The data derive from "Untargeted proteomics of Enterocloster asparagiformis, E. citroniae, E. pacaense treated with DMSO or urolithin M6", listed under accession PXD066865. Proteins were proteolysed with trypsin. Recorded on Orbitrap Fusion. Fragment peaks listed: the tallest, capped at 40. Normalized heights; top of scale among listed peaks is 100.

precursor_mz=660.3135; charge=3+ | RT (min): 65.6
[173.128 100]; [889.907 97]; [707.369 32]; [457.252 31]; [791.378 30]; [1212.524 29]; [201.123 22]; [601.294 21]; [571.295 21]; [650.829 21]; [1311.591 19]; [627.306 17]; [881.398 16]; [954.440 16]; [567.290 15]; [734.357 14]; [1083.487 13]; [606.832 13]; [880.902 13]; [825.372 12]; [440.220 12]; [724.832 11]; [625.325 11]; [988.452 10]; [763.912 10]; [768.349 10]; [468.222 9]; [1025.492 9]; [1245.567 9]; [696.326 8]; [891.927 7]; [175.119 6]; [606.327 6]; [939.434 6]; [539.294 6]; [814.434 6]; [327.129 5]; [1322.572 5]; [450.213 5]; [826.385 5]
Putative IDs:
1) TVGSVSHVEEYGYNPNAR: 99%
Matched intensity: 68%; Bond coverage: 13 of 17; Protein match: SIMPL domain-containing protein (WMQ36_14075, A0ABV1D6S3); Location: 199-216; Residues the ladder does not order: G3-V5, P15-A17
Assigned peaks: 173.128 a2 | 889.907 y16++ | 457.252 y4 | 791.378 y7 | 1212.524 y10 | 201.123 b2 | 571.295 y5 | 1311.591 y11 | 881.398 y16-NH3++ | 954.440 y8 | 734.357 y6 | 1083.487 y9 | 880.902 y16-H2O++ | 440.220 y4-NH3 | 724.832 y12++ | 768.349 y13++ | 1025.492 b10 | 1245.567 b12 | 175.119 y1 | 939.434 y17++